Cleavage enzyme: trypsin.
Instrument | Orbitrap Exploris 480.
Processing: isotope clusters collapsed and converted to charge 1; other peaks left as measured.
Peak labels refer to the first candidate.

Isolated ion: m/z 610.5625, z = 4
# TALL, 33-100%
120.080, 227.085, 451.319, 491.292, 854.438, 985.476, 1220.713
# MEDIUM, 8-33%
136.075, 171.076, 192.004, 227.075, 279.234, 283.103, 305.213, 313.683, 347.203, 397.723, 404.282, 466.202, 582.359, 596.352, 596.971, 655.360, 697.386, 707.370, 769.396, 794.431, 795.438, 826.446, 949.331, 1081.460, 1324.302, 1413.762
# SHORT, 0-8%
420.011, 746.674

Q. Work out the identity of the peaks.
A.
451.32	y1 +K[+304.2071]
582.36	y2 +M
697.39	y3 +D
794.43	y4 +P
397.72	y4++
404.28	b1 +[+304.2071]-V
707.37	b4 +MDG
854.44	b5 +F
985.48	b6 +M
826.45	a5
120.08	Imm-F
305.21	cleaved tag

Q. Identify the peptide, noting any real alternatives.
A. [+304.2071]-VMDGFMIQGGGFTPDMK[+304.2071]
Certainty: 0.99
Lower-ranked matches: none

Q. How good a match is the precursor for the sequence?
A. The computed m/z is 610.5646; the error is therefore -3.5 ppm.

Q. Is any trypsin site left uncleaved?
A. No site was missed.

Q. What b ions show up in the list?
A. b1, b4, b5 and b6.

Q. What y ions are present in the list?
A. y1, y2, y3 and y4.